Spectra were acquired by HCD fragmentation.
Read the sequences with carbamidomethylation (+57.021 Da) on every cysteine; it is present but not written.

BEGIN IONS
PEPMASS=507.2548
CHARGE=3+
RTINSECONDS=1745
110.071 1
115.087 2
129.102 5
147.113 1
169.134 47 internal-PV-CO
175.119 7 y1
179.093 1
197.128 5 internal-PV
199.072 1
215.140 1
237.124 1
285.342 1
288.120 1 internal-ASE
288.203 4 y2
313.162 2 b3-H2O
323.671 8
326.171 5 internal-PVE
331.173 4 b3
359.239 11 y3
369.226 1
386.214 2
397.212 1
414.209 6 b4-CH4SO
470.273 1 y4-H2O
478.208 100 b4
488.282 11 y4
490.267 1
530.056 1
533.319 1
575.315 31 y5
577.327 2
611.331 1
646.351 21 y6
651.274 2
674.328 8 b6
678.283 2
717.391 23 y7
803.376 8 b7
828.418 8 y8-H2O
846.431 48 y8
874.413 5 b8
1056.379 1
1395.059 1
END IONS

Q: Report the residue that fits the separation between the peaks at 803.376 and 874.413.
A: The gap is 71.037, which matches alanine (A), residue mass 71.037.

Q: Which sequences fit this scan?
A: RSSM(+15.99)PVEAASEALR, probability 0.99

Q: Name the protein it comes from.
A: Protocadherin-12 (PCDH12, Q9NPG4), residues 1124 to 1137.

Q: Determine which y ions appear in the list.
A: y1, y2, y3, y4, y5, y6, y7 and y8.

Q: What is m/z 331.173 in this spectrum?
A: m/z 331.173: b3, the first 3 residues (RSS), charge 1+.